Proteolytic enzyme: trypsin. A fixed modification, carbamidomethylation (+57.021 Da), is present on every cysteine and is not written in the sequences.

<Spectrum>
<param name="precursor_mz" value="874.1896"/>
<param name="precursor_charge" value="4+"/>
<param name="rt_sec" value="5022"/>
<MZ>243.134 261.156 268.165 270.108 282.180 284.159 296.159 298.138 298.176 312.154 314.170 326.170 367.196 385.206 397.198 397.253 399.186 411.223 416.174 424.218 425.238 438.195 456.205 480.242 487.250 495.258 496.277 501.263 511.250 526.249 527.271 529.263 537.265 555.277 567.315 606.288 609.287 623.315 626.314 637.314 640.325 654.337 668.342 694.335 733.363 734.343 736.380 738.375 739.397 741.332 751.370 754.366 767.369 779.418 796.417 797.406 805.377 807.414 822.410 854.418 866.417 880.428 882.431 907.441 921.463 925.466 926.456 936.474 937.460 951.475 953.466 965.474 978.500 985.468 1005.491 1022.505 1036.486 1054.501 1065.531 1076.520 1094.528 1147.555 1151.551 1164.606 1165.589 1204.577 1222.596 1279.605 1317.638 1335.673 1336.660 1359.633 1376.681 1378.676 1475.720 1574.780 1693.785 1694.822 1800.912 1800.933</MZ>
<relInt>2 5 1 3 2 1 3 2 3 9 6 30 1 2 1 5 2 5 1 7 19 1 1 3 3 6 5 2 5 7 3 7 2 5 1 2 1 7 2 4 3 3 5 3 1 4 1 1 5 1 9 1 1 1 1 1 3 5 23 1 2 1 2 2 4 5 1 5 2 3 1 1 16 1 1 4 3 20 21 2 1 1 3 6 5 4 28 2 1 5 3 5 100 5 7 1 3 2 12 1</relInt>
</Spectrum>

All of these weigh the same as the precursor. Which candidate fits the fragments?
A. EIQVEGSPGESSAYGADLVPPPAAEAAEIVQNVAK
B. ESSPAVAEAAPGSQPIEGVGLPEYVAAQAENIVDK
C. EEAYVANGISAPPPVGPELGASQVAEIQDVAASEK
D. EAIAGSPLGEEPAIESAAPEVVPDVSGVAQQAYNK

Option D.

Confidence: very strong, 99%
Ion assignments:
261.156 y2
424.218 y3
495.258 y4
623.315 y5
751.370 y6
822.410 y7
921.463 y8
978.500 y9
1065.531 y10
1164.606 y11
640.325 y12^2
1376.681 y13
738.375 y14^2
1800.912 y17
936.474 y18^2
314.170 b3
385.206 b4
529.263 b6
626.314 b7
739.397 b8
796.417 b9
925.466 b10
1054.501 b11
1151.551 b12
1222.596 b13
1335.673 b14
606.288 y5-17
734.343 y6-17
805.377 y7-17
1147.555 y11-17
1359.633 y13-17
296.159 b3-18
367.196 b4-18
511.250 b6-18
907.441 b10-18
1036.486 b11-18
1204.577 b13-18
501.263 a6
243.134 int(IE)
268.165 int(PLG)
282.180 int(PAI)
298.138 int(EPA)
298.176 int(SPL)
312.154 int(VPD)
326.170 int(PEV)
399.186 int(PDVS)
411.223 int(EPAI)
425.238 int(PEVV)
456.205 int(PDVSG)
526.249 int(PLGEE)
555.277 int(PDVSGV)
637.314 int(PEVVPD)